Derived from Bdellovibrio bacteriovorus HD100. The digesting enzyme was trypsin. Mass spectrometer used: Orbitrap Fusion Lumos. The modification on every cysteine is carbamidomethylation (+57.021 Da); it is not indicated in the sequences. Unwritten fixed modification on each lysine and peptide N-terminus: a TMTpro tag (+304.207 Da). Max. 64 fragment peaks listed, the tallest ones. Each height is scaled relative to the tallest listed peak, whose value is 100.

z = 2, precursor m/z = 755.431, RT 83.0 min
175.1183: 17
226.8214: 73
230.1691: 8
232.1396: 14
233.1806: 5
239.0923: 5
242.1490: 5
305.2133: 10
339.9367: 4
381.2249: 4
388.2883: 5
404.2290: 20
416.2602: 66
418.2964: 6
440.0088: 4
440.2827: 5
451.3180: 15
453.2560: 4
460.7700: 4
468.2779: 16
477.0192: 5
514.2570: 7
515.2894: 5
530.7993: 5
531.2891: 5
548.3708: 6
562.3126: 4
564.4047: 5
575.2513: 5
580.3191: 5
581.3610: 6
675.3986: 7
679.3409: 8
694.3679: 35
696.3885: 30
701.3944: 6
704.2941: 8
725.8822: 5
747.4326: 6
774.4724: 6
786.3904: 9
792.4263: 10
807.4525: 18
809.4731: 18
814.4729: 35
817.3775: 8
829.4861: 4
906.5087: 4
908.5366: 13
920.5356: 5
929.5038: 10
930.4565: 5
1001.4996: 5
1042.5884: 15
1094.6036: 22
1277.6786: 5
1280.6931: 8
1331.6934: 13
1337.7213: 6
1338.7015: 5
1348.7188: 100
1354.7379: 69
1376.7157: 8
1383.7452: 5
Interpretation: YIDIVADLQR
Estimated confidence: almost certain, 99%
PTMs: only the fixed ones
Formula: C62[13C]7H113N15[15N]2O20
Calculated mass: 1508.8523 Da
Bonds covered: 8 of 9
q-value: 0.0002
Explained peaks:
175.1183 y(1)
305.2133 cleaved tag
416.2602 y(3)
440.2827 a(1)
468.2779 b(1)
514.2570 y(4)-NH3
531.2891 y(4)
581.3610 b(2)
696.3885 b(3)
701.3944 y(6)
809.4731 b(4)
814.4729 y(7)
908.5366 b(5)
929.5038 y(8)
1042.5884 y(9)
1094.6036 b(7)